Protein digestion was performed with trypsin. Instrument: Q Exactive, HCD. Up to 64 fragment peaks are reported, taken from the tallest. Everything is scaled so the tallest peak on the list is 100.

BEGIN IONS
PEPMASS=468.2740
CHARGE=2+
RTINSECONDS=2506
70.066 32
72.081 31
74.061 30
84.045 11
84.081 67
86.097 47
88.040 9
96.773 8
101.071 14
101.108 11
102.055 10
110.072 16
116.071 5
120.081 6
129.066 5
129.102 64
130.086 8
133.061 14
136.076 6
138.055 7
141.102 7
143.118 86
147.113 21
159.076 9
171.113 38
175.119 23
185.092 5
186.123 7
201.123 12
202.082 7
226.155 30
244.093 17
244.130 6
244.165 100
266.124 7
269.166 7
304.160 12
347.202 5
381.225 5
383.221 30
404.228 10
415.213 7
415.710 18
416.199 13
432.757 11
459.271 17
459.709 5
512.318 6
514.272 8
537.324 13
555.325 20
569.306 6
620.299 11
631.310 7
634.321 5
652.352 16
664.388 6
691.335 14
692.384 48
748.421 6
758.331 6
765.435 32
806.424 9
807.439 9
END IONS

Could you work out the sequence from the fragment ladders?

Precursor: m/z 468.2740; charge: 2+; neutral mass: 934.533 Da.

y ions read from the C-terminal end; the starting point is water plus a proton (19.018):
y1 147.113: +128.095 = K
y2 244.165: +97.052 = P
y3 381.225: +137.060 = H
y4 537.324: +156.099 = R
y5 652.352: +115.028 = D
y6 765.435: +113.083 = L/I
From the last y ion to the whole peptide (MH+): 170.11 = a gap consistent with A + V, or G + L/I

b ions, from the N-terminus, starting at a proton (1.007):
b2 171.113: +170.106 = a gap consistent with A + V, or G + L/I
b(n) 555.325: +384.212 = a gap that this step does not resolve
b(n) 692.384: +137.059 = H
Difference between MH+ less water and the last b ion: 225.15 = a gap consistent with K + P

Partial sequence: [170.106]LDRHPK. L is written for L/I.

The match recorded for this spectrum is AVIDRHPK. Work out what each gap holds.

The gap of 170.106 is AV, calculated 170.106.
The whole peptide comes to 934.535 Da, against 934.533 measured.

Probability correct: 0.99
What each peak is:
- 70.07: imm(P)
- 72.08: imm(V)
- 84.08: imm(K-NH3)
- 86.10: imm(L/I)
- 88.04: imm(D)
- 101.11: imm(K)
- 110.07: imm(H)
- 129.10: y1-H2O
- 130.09: y1-NH3
- 143.12: a2
- 147.11: y1
- 171.11: b2
- 226.16: y2-H2O
- 244.17: y2
- 269.17: y4++
- 381.23: y3
- 383.22: y6++
- 432.76: y7++
- 459.27: p-H2O++
- 537.32: y4
- 555.33: b5
- 652.35: y5
- 664.39: a6
- 692.38: b6
- 765.44: y6